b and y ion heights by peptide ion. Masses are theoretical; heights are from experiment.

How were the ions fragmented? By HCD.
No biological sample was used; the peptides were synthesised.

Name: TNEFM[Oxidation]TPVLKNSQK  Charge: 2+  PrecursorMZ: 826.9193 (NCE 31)
147.113: 100 y1 | 216.098: 370 b2 |
345.140: 450 b3 | 362.203: 170 y3 |
476.246: 200 y4 | 492.209: 60 b4 |
604.341: 270 y5 | 639.244: 100 b5 |
654.853: 170 y11 2+ | 717.425: 210 y6 |
719.374: 140 y12 2+ | 740.292: 60 b6 |
913.547: 1000 y8 | 1014.594: 460 y9 |
1161.630: 230 y10 | 1308.698: 60 y11 |
1437.741: 40 y12

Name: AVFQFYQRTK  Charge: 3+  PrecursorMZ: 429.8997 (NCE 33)
147.113: 70 y1 | 171.113: 190 b2 |
248.160: 20 y2 | 348.195: 60 y5 2+ |
404.262: 110 y3 | 421.730: 100 y6 2+ |
485.759: 110 y7 2+ | 532.320: 310 y4 |
559.293: 160 y8 2+ | 695.383: 550 y5 |
842.452: 1000 y6 | 970.510: 110 y7

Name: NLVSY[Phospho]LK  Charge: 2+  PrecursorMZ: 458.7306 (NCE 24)
147.113: 50 y1 | 228.134: 330 b2 |
260.197: 40 y2 | 327.203: 140 b3 |
401.709: 20 y6 2+ | 503.227: 40 y3 |
590.259: 560 y4 | 689.327: 1000 y5 |
802.411: 40 y6

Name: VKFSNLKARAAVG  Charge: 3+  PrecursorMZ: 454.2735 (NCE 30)
175.108: 30 y2 | 228.171: 50 b2 |
336.711: 20 y7 2+ | 450.275: 60 y9 2+ |
473.283: 40 y5 | 493.791: 160 y10 2+ |
544.320: 240 y6 | 567.325: 1000 y11 2+ |
576.314: 10 b5 | 593.856: 80 b11 2+ |
631.372: 510 y12 2+ | 672.415: 140 y7 |
785.499: 40 y8 | 899.542: 30 y9 |
986.574: 30 y10 | 1133.643: 10 y11

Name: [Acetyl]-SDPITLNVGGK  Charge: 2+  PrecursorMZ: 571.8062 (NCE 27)
147.113: 30 y1 | 204.134: 20 y2 |
261.156: 70 y3 | 294.179: 10 y6 2+ |
342.130: 130 b3 | 360.224: 40 y4 |
449.771: 1000 y9 2+ | 455.214: 40 b4 |
474.267: 100 y5 | 507.285: 160 y10 2+ |
556.261: 30 b5 | 587.351: 130 y6 |
688.399: 410 y7 | 801.483: 110 y8 |
882.457: 20 b8 | 898.536: 130 y9

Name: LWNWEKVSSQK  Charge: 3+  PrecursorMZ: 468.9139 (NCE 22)
147.113: 10 y1 | 300.171: 160 b2 |
338.703: 20 y6 2+ | 362.203: 10 y3 |
414.214: 20 b3 | 449.235: 60 y4 |
496.264: 80 y8 2+ | 548.304: 40 y5 |
553.285: 1000 y9 2+ | 646.325: 860 y10 2+ |
676.399: 20 y6 | 805.441: 20 y7